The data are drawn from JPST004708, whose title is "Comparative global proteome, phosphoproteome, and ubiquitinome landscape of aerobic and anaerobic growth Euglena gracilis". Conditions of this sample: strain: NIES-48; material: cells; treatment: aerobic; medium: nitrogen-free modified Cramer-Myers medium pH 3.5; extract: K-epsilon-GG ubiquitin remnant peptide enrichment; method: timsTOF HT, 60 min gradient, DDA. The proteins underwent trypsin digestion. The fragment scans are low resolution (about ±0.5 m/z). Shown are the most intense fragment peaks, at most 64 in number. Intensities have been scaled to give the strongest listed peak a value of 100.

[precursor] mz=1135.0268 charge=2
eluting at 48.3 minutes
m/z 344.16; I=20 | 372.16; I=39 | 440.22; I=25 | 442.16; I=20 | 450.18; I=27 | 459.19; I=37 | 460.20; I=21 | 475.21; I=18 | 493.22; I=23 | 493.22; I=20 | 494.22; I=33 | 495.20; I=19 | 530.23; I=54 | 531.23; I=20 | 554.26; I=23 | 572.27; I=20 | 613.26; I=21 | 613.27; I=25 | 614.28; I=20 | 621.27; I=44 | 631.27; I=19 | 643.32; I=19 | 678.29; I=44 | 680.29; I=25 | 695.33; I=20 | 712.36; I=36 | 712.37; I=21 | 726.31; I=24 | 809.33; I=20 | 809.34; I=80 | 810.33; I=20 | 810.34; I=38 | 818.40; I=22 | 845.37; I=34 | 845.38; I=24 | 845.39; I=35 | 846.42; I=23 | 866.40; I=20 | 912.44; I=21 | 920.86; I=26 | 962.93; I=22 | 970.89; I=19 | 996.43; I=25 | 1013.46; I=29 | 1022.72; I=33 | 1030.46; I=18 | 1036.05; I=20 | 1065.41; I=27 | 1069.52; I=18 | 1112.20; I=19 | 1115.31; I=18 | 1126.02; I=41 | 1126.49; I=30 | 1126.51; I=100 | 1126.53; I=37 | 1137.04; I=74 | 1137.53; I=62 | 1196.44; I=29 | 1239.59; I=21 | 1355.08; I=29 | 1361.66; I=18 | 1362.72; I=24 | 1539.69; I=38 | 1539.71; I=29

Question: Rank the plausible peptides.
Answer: GTNVSATVDGQLSMVMGEDMVK
Confidence in the match: firm
Next best: none found

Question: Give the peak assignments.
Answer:
344.16,a4
372.16,b4
442.16,b5-NH3
459.19,b5
475.21,y4-NH3
530.23,b6
531.23,b6+i
613.27,b7-H2O
621.27,y5
631.27,b7
678.29,y6
712.36,b8-H2O
809.34,y7
810.33,y7+i
845.39,b9
846.42,b9+i
1013.46,b11-NH3
1030.46,b11
1126.02,p-H2O(2+)
1239.59,y11
1361.66,b14
1539.69,y14

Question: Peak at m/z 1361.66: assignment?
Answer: The signal at m/z 1361.66 corresponds to b14, namely the first 14 residues (GTNVSATVDGQLSM), charge 1+.